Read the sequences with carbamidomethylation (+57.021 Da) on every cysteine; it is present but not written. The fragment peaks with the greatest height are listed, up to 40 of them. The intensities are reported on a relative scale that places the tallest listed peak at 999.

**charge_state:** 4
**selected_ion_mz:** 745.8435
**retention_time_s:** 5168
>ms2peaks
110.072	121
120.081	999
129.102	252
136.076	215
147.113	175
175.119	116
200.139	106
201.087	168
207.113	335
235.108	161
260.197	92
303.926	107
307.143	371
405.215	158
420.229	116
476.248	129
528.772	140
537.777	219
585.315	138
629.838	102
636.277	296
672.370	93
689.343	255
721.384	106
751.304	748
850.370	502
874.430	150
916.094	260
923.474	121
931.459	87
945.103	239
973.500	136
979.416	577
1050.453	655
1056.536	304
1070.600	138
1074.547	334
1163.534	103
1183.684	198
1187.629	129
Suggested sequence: FSGDLDDQTCREDLHFLFSNHGEIK
Reliability: high
Elemental formula: C129H190N36O44S | Error: -0.3 ppm | Share of listed intensity explained: 29% | Bond coverage: 6 of 24 | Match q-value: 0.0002 | From protein: Lupus La protein homolog (Ssb, P32067) | Residues: 235-259 | Protein's organism: Mus musculus | Order not shown by the fragments: G3-D13, L14-L17, F18-E23
Fragment matches: imm. H = 110.072, imm. F = 120.081, y1-18 = 129.102, y1 = 147.113, a2 = 207.113, b2 = 235.108, y2 = 260.197, y12^2 = 721.384, y23^3 = 916.094, y8 = 931.459, y24^3 = 945.103

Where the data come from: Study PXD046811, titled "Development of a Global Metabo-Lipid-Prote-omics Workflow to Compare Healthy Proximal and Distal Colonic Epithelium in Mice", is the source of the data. Sample: Mus musculus. Conditions of this sample: genotype: wild type; health: healthy. Digested with trypsin. Instrument: Q Exactive HF-X (fragmentation by HCD).